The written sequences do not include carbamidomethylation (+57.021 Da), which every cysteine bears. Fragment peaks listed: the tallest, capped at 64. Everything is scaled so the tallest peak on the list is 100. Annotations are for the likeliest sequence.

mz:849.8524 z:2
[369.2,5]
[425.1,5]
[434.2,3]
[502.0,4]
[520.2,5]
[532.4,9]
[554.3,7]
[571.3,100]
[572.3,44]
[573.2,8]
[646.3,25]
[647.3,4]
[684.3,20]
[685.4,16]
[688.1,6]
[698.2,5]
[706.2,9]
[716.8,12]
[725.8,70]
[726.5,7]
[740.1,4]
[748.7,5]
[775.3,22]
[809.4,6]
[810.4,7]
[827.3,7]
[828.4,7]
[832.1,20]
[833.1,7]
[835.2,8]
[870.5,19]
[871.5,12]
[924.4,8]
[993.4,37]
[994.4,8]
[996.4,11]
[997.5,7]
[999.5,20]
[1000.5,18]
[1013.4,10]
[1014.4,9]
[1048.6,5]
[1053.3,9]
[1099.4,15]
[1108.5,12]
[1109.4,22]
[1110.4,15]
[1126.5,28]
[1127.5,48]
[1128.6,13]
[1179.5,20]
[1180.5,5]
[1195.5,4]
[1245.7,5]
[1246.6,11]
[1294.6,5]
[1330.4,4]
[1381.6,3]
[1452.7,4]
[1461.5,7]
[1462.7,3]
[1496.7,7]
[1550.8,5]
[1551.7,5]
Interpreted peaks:
mz,ion
369.2,y3
532.4,y4
646.3,y5
775.3,y6
993.4,y8
1179.5,y9
1294.6,y10
1381.6,y11
1496.7,y12
748.7,y12++
520.2,b5
706.2,b6
924.4,b8
1053.3,b9
1330.4,b11
1461.5,b12
828.4,y7-H2O
502.0,b5-H2O
688.1,b6-H2O
835.2,b7-H2O
647.3,y5 M+1
994.4,y8 M+1
1180.5,y9 M+1
Possible sequences:
* AMDSDWFAENYMGR[+6.0201] | 99%
Elemental formula: C67[13C]6H101N19O24S2 | Explained intensity: 25% | Bond coverage: 10 of 13 | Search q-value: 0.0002 | Source protein: Trifunctional enzyme subunit beta, mitochondrial (HADHB, P55084) | Location: 392-405 | Species: Homo sapiens | Stretches of unproven order: A1-M2, F7-A8, G13-R14

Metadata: The sample originates from Homo sapiens. The sample: strain: Flp-In T-REx 293; material: cells; time: 3 h induction. The digesting enzyme was trypsin. Instrument: LTQ Orbitrap Elite. The fragment scans are low resolution (about ±0.5 m/z).